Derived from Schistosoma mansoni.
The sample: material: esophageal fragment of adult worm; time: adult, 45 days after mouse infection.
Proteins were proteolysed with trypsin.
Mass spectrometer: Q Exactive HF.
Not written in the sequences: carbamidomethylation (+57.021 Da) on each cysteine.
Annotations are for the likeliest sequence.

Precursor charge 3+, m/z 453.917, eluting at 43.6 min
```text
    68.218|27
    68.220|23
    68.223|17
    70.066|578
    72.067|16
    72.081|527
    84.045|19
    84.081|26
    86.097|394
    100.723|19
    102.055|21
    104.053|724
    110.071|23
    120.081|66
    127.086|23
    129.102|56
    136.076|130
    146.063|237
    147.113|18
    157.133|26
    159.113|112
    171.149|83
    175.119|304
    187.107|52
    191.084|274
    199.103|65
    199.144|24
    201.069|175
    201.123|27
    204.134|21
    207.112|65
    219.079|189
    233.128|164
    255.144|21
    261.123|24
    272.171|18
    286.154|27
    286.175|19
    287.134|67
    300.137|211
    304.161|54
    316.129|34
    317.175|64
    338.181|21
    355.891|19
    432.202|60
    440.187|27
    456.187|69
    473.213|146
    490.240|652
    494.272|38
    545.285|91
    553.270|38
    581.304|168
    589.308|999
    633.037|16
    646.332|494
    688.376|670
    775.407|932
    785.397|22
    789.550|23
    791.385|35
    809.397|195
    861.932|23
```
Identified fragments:
| m/z | ion |
|---|---|
| 72.081 | imm. V |
| 84.045 | imm. Q-NH3 |
| 86.097 | imm. L/I |
| 110.071 | imm. H |
| 136.076 | imm. Y |
| 175.119 | y1 |
| 338.181 | y2 |
| 440.187 | b4 |
| 494.272 | y4 |
| 553.270 | b5 |
| 581.304 | y5 |
Candidates:
  SSHQLLLSGVYR (high, 98%)
Formula: C60H98N18O18; Calculated mass: 1358.7306 Da; Matched intensity: 17%; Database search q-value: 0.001; From protein: Coatomer subunit gamma (G4V6J3); Location: 848-859; Protein's organism: Schistosoma mansoni; Precursor neutral mass: 1358.729 Da; Order not fixed by the main ion series: S1-Q4, G9-V10
Likely interfering peptide: MSVVWER (2+, m/z 453.73): b2 219.079, y2 304.161, y3 490.240, y4 589.308, y5 688.376, y6 775.407